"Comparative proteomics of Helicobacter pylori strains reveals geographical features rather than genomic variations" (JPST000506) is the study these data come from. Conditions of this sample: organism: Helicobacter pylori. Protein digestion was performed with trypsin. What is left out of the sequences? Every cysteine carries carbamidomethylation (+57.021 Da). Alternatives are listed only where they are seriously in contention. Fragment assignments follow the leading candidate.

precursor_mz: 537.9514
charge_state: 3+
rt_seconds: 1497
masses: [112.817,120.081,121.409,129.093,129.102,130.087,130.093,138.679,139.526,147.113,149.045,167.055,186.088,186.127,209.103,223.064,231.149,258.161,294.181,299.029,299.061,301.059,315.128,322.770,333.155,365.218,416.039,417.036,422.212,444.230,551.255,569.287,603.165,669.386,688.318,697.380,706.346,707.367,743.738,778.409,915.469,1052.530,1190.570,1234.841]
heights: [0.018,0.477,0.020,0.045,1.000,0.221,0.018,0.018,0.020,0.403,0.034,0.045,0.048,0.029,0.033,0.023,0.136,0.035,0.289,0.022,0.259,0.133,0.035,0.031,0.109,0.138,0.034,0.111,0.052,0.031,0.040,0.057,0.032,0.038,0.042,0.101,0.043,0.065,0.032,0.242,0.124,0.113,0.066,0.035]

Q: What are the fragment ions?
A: 120.081 (imm. F) | 129.102 (y1-H2O) | 130.087 (y1-NH3) | 147.113 (y1) | 186.088 (internal GQ) | 209.103 (internal HA) | 258.161 (b2-H2O) | 294.181 (y2) | 315.128 (internal AEN) | 333.155 (internal FGQ) | 365.218 (y3) | 422.212 (internal GQVH) | 669.386 (a6) | 697.380 (b6) | 707.367 (y6) | 778.409 (y7) | 915.469 (y8) | 1052.530 (y9)

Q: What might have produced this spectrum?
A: {"KFGQVHHAENVAFK": "99%"}

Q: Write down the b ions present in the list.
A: b6.

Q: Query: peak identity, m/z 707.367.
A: The peak at m/z 707.367 belongs to y6, i.e. the last 6 residues (ENVAFK), charge 1+.

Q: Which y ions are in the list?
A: y1, y2, y3, y6, y7, y8 and y9.

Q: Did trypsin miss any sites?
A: Yes: after K1 (1 in all).